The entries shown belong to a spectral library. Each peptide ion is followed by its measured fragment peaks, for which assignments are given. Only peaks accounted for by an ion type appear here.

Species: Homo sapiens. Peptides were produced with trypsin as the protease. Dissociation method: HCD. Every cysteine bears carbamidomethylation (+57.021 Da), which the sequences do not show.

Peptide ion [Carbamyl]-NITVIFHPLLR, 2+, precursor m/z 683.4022
120.081 : 59 [imm F]
158.056 : 552 [b1]
175.119 : 51 [y1]
243.144 : 58 [a2]
271.140 : 293 [b2]
354.176 : 577 [b3-H2O]
372.184 : 156 [b3]
391.735 : 59 [y6++]
448.280 : 69 [y7++]
453.244 : 481 [b4-H2O]
471.256 : 65 [b4]
497.815 : 66 [y8++]
498.340 : 552 [y4]
635.401 : 385 [y5]
782.464 : 934 [y6]
895.550 : 1000 [y7]
994.620 : 586 [y8]
1095.664 : 588 [y9]
Reliability: confident

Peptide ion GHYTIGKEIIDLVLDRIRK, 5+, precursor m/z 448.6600
110.071 : 38 [imm H]
129.102 : 172 [y1-H2O]
136.075 : 45 [imm Y]
167.093 : 75 [a2]
186.124 : 88 [int. GK]
195.087 : 458 [b2]
201.123 : 129 [int. ID-CO]
215.139 : 71 [int. TI]
229.118 : 151 [int. ID]
286.702 : 191 [y4++]
315.167 : 35 [int. GKE]
344.216 : 39 [y5++]
358.150 : 202 [b3]
391.753 : 75 [y6-H2O++]
392.247 : 78 [y6-NH3++]
400.757 : 882 [y6++]
428.251 : 91 [int. IGKE]
434.717 : 132 [b8-H2O++]
441.187 : 72 [b4-H2O]
441.285 : 64 [y7-H2O++]
441.780 : 83 [y7-NH3++]
443.723 : 144 [b8++]
450.291 : 1000 [y7++]
459.197 : 211 [b4]
506.833 : 501 [y8++]
554.274 : 101 [b5-H2O]
555.835 : 73 [y9-NH3++]
564.346 : 951 [y9++]
572.283 : 78 [b5]
629.303 : 83 [b6]
757.400 : 79 [b7]
783.479 : 72 [y6-NH3]
886.441 : 74 [b8]
999.526 : 76 [b9]
Reliability: fairly confident

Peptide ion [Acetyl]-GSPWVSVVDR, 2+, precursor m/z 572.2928
157.097 : 20 [int. SP-CO]
158.092 : 14 [y1-NH3]
159.077 : 11 [a2]
159.091 : 58 [imm W]
169.061 : 22 [b2-H2O]
175.119 : 219 [y1]
185.092 : 15 [int. SP]
187.072 : 18 [b2]
187.107 : 14 [int. VS]
256.144 : 273 [int. PW-CO]
266.113 : 251 [b3-H2O]
273.118 : 28 [y2-NH3]
284.141 : 361 [int. PW]
290.145 : 46 [y2]
371.170 : 34 [int. SPW]
372.186 : 30 [y3-NH3]
383.207 : 83 [int. PWV]
389.213 : 115 [y3]
422.222 : 19 [y7-NH3++]
479.260 : 347 [y8++]
488.282 : 143 [y4]
522.779 : 12 [y9++]
557.302 : 10 [y5-H2O]
558.288 : 11 [y5-NH3]
563.285 : 26 [p-H2O++]
569.268 : 23 [b5]
575.313 : 1000 [y5]
638.291 : 20 [b6-H2O]
656.370 : 12 [y6-H2O]
674.381 : 838 [y6]
843.433 : 19 [y7-NH3]
860.459 : 487 [y7]
957.512 : 123 [y8]
Reliability: confident